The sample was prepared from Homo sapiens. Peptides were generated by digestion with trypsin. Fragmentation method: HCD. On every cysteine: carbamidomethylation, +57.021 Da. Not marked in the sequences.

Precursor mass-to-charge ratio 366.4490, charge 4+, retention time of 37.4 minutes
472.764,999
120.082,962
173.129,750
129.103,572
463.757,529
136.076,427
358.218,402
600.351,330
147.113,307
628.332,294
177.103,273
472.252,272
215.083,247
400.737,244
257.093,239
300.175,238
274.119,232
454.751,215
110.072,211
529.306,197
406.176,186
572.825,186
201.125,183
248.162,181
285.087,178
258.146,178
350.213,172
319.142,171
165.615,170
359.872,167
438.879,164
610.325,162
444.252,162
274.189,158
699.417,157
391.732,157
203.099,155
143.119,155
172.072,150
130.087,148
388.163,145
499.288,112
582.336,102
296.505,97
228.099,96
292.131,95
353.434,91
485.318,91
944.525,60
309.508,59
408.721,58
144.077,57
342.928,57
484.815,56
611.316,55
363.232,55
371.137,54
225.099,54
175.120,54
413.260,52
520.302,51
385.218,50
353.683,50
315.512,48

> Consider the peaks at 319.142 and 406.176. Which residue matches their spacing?
The interval measures 87.034 and matches serine (S), residue mass 87.032.

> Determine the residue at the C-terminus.
Lysine (K)

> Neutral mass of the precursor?
1461.767 Da = 4 × (m/z − 1.00728).

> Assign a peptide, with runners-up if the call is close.
NGFSLGSTVKSHTK (confidence 0.99)

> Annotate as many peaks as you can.
mz,ion
147.113,y1+
248.162,y2+
385.218,y3+
472.252,y4+
600.351,y5+
699.417,y6+
350.213,y6++
400.737,y7++
444.252,y8++
296.505,y8+++
944.525,y9+
472.764,y9++
315.512,y9+++
529.306,y10++
572.825,y11++
172.072,b2+
319.142,b3+
406.176,b4+
129.103,y1-H2O+
130.087,y1-NH3+
582.336,y5-H2O+
391.732,y7-H2O++
463.757,y9-H2O++
520.302,y10-H2O++
388.163,b4-H2O+
144.077,a2+
173.129,internal-SL-CO
201.125,internal-SL
225.099,internal-SH
258.146,internal-SLG
274.119,internal-GFS-H2O
292.131,internal-GFS
110.072,imm(H)
120.082,imm(F)

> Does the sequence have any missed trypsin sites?
1; cleavage was missed after K10.

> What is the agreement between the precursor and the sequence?
We calculate m/z 366.4467, so the error is +6.3 ppm.